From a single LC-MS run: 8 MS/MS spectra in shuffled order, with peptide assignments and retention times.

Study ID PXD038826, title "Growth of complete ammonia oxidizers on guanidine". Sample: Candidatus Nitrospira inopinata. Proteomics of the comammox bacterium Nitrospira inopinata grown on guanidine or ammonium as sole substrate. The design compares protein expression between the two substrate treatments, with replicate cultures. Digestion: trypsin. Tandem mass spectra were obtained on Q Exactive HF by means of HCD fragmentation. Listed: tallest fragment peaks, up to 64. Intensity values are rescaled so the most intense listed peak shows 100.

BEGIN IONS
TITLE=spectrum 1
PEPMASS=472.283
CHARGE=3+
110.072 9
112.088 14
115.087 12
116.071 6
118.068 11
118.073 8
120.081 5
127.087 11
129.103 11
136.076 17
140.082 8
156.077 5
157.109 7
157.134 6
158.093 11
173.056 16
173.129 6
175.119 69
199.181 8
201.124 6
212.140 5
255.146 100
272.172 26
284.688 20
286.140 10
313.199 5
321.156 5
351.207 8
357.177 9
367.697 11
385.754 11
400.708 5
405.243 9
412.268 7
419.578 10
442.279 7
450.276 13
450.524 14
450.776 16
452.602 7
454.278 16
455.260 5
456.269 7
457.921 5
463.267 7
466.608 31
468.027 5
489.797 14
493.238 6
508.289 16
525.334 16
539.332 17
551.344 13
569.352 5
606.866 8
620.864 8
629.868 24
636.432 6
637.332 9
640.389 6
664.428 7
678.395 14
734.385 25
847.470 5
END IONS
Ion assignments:
175.119	y1 +R
508.289	y4 +AVY
637.332	y5 +E
734.385	y6 +P
367.697	y6 2+
847.470	y7 +L
629.868	y11 2+
313.199	b3 +RGV
412.268	b4 +V
284.688	b5 2+ +R
454.278	b8 2+ +LPE
489.797	b9 2+ +A
539.332	b10 2+ +V
620.864	b11 2+ +Y
157.109	y1-H2O
158.093	y1-NH3
321.156	y2-NH3
551.344	b5-NH3
664.428	b6-NH3
466.608	precursor-NH3 3+
112.088	imm(R-NH3)
136.076	imm(Y)
Peptide candidates:
1) RGVVRLPEAVYR - very strong
Recorded at 21.1 min

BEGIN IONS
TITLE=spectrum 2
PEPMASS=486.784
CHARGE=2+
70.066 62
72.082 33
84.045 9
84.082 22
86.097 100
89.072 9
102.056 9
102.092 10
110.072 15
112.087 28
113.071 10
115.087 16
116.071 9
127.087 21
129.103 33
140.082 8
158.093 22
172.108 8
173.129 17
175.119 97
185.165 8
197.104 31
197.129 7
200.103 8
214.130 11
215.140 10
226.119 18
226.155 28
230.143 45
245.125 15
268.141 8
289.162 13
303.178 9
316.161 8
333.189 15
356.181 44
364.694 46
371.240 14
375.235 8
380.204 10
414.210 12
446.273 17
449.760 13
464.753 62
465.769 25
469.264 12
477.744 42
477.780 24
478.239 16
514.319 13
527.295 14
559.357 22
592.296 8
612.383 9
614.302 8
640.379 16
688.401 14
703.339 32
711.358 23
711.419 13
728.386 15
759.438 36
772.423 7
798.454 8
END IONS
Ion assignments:
175.119	y1 +R
333.189	y3 +AS
446.273	y4 +I
559.357	y5 +L
688.401	y6 +E
759.438	y7 +A
214.130	b2 +GR
414.210	b4 +AE
527.295	b5 +L
640.379	b6 +I
711.419	b7 +A
798.454	b8 +S
158.093	y1-NH3
245.125	y2-NH3
316.161	y3-NH3
449.760	y8-NH3 2+
197.104	b2-NH3
268.141	b3-NH3
612.383	a6
477.780	precursor-H2O 2+
84.045	imm(E-H2O)
86.097	imm(L/I)
102.056	imm(E)
112.087	imm(R-NH3)
Peptide candidates:
1) GRAELIASR - very strong
Recorded at 12.1 min

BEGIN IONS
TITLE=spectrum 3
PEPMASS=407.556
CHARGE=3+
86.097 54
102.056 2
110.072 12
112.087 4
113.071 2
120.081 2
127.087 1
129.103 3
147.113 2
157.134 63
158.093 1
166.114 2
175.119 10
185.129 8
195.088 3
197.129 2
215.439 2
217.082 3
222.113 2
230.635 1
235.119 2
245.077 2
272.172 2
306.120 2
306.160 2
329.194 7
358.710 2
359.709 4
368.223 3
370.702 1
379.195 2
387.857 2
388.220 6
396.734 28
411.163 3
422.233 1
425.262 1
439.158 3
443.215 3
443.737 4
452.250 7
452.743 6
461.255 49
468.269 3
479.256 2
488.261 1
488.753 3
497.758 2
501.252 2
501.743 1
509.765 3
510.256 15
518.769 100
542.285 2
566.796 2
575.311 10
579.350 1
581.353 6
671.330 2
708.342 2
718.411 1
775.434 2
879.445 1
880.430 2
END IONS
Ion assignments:
175.119	y1 +R
272.172	y2 +P
329.194	y3 +G
368.223	y6 2+ +HLR
396.734	y7 2+ +G
461.255	y8 2+ +E
518.769	y9 2+ +D
575.311	y10 2+ +I
185.129	b2 +AI
158.093	y1-NH3
468.269	y4-NH3
581.353	y5-NH3
718.411	y6-NH3
359.709	y6-NH3 2+
775.434	y7-NH3
388.220	y7-NH3 2+
452.250	y8-H2O 2+
452.743	y8-NH3 2+
509.765	y9-H2O 2+
510.256	y9-NH3 2+
566.796	y10-NH3 2+
157.134	a2
195.088	internal GH
217.082	internal DE-CO
245.077	internal DE
439.158	internal DEGH
86.097	imm(L/I)
102.056	imm(E)
110.072	imm(H)
112.087	imm(R-NH3)
Peptide candidates:
1) AIDEGHLRGPR - very strong
Recorded at 12.0 min

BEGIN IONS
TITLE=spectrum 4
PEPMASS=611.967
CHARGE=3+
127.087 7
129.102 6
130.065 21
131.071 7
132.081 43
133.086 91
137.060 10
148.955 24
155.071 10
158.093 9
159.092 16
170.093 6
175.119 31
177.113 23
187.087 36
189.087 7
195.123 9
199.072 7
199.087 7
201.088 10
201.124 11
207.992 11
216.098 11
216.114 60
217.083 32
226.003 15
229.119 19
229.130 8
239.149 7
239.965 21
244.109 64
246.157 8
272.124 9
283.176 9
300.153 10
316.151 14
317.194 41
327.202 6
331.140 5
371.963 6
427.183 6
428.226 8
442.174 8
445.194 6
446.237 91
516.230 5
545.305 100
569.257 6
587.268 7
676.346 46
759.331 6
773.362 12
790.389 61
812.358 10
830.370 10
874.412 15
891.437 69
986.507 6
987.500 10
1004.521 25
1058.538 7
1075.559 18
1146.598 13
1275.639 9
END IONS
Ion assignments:
175.119	y1 +R
246.157	y2 +A
317.194	y3 +A
446.237	y4 +E
545.305	y5 +V
676.346	y6 +M
790.389	y7 +N
891.437	y8 +T
1004.521	y9 +L
1075.559	y10 +A
1146.598	y11 +A
1275.639	y12 +E
244.109	b2 +GW
331.140	b3 +S
759.331	b7
830.370	b8 +A
158.093	y1-NH3
229.130	y2-NH3
428.226	y4-H2O
773.362	y7-NH3
874.412	y8-NH3
986.507	y9-H2O
987.500	y9-NH3
1058.538	y10-NH3
442.174	b4-H2O
812.358	b8-H2O
216.114	a2
189.087	internal SE-CO
199.072	internal SE-H2O
201.088	internal EA
201.124	internal EV-CO
216.098	internal TN
217.083	internal SE
229.119	internal EV
272.124	internal EAA
316.151	internal SEV
445.194	internal SEVE
159.092	imm(W)
Peptide candidates:
1) GWSEVEAALTNMVEAAR - very strong
Recorded at 73.5 min

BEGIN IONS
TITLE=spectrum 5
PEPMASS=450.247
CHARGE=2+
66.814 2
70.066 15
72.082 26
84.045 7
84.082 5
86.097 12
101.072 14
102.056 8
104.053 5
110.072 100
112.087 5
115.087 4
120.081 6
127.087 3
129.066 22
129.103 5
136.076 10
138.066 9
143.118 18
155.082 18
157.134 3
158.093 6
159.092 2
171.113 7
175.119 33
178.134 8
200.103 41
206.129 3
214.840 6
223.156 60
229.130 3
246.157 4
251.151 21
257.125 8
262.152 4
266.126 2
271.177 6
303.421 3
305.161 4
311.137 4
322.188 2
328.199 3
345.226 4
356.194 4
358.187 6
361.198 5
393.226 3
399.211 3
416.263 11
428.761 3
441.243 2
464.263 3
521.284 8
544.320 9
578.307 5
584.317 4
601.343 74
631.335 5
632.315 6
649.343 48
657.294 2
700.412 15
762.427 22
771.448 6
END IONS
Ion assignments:
175.119	y1 +R
322.188	y2 +F
393.226	y3 +A
521.284	y4 +Q
649.343	y5 +Q
762.427	y6 +I
251.151	b2 +HI
578.307	b5 +QQA
158.093	y1-NH3
305.161	y2-NH3
632.315	y5-NH3
361.198	b3-H2O
223.156	a2
441.243	precursor-H2O 2+
229.130	internal QQ-CO
257.125	internal QQ
84.045	imm(Q-NH3)
86.097	imm(L/I)
101.072	imm(Q)
110.072	imm(H)
112.087	imm(R-NH3)
120.081	imm(F)
Peptide candidates:
1) HIQQAFR - very strong
Probably mixed in: GAAVGQAVAR (2+, m/z 450.26): b2 129.066, b3 200.103, y2 246.157, y3 345.226, b5 356.194, y4 416.263, y5 544.320, y6 601.343, y7 700.412, y8 771.448
Recorded at 11.3 min

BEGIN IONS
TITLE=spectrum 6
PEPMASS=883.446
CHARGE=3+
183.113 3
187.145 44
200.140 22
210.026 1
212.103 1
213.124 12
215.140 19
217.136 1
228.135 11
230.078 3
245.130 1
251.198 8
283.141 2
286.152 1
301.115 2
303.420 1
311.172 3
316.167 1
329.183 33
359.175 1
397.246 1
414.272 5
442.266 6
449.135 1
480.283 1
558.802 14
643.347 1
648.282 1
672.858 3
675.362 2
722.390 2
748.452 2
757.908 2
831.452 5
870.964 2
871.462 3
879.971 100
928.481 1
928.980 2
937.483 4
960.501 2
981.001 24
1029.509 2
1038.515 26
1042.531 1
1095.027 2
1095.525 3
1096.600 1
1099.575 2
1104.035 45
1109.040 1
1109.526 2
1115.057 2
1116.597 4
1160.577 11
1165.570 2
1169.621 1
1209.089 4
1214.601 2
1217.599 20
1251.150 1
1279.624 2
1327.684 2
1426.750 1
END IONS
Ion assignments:
675.362	y6
831.452	y8 +GV
960.501	y9 +E
1116.597	y10 +R
558.802	y10 2+
672.858	y12 2+ +LD
722.390	y13 2+ +V
757.908	y14 2+ +A
879.971	y16 2+ +PF
937.483	y17 2+ +D
981.001	y18 2+ +S
1038.515	y19 2+ +D
1104.035	y20 2+ +M
1160.577	y21 2+ +I
1217.599	y22 2+ +N
215.140	b2 +TI
329.183	b3 +N
442.266	b4 +I
286.152	y2-NH3
1099.575	y10-NH3
1214.601	y11-NH3
1327.684	y12-NH3
1426.750	y13-NH3
870.964	y16-H2O 2+
871.462	y16-NH3 2+
928.481	y17-H2O 2+
928.980	y17-NH3 2+
1029.509	y19-H2O 2+
1095.027	y20-H2O 2+
1095.525	y20-NH3 2+
1209.089	y22-NH3 2+
311.172	b3-H2O
187.145	a2
414.272	a4
200.140	internal IN-CO
217.136	internal IM-CO
228.135	internal IN
245.130	internal IM
316.167	internal PFA
359.175	internal NIM
449.135	internal MDSD
643.347	internal PFAVLD
Peptide candidates:
1) TINIMDSDPFAVLDREGVGALMQR - very strong
Recorded at 67.6 min

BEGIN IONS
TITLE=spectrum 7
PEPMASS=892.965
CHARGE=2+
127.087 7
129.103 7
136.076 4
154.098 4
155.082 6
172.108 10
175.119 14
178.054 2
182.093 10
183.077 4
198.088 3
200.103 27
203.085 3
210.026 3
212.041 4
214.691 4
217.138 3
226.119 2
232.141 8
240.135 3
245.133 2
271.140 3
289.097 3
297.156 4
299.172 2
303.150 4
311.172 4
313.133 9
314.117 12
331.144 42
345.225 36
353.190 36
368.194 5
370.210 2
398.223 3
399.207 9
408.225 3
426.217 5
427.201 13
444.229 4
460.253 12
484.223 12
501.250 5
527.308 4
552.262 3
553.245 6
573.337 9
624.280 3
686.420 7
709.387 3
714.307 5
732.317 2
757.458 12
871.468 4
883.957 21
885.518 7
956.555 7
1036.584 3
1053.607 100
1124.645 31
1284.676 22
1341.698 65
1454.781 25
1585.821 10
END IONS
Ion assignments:
175.119	y1 +R
232.141	y2 +G
345.225	y3 +L
460.253	y4 +D
573.337	y5 +L
686.420	y6 +L
757.458	y7 +A
885.518	y8 +Q
956.555	y9 +A
1053.607	y10 +P
527.308	y10 2+
1124.645	y11 +A
1284.676	y12 +C[Carbamidomethyl]
1341.698	y13 +G
1454.781	y14 +L
1585.821	y15 +M
200.103	b2 +QA
331.144	b3 +M
444.229	b4 +L
501.250	b5 +G
732.317	b7 +C[Carbamidomethyl]A
1036.584	y10-NH3
182.093	b2-H2O
183.077	b2-NH3
313.133	b3-H2O
314.117	b3-NH3
426.217	b4-H2O
427.201	b4-NH3
484.223	b5-NH3
714.307	b7-H2O
172.108	a2
303.150	a3
883.957	precursor-H2O 2+
203.085	internal AM
217.138	internal ML-CO
240.135	internal APA
245.133	internal ML
271.140	internal AQA
289.097	internal GC[Carbamidomethyl]A
297.156	internal PAQ
368.194	internal APAQ
Peptide candidates:
1) QAMLGC[Carbamidomethyl]APAQALLDLGR - very strong
Recorded at 56.2 min

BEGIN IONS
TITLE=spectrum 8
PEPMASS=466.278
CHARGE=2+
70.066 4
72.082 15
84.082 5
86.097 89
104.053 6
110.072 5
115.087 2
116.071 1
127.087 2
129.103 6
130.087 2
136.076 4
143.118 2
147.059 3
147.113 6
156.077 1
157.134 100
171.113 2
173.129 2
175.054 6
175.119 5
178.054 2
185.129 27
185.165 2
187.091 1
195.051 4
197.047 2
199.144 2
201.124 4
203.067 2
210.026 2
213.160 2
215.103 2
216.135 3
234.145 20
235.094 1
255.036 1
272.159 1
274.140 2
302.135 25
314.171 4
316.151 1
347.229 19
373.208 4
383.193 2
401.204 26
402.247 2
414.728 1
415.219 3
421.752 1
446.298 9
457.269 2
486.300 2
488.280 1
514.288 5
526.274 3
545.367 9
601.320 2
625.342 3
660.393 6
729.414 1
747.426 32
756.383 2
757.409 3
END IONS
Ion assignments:
147.113	y1 +K
234.145	y2 +S
347.229	y3 +I
446.298	y4 +V
545.367	y5 +V
660.393	y6 +D
747.426	y7 +S
185.129	b2 +AL
272.159	b3 +S
129.103	y1-H2O
130.087	y1-NH3
216.135	y2-H2O
729.414	y7-H2O
421.752	y8-H2O 2+
157.134	a2
457.269	precursor-H2O 2+
173.129	internal LS-CO
185.165	internal VI-CO
199.144	internal VV
201.124	internal LS
203.067	internal SD
213.160	internal VI
215.103	internal DV
302.135	internal SDV
314.171	internal DVV
316.151	internal LSD
401.204	internal SDVV
415.219	internal LSDV
72.082	imm(V)
84.082	imm(K-NH3)
86.097	imm(L/I)
Peptide candidates:
1) ALSDVVISK - very strong
Recorded at 24.9 min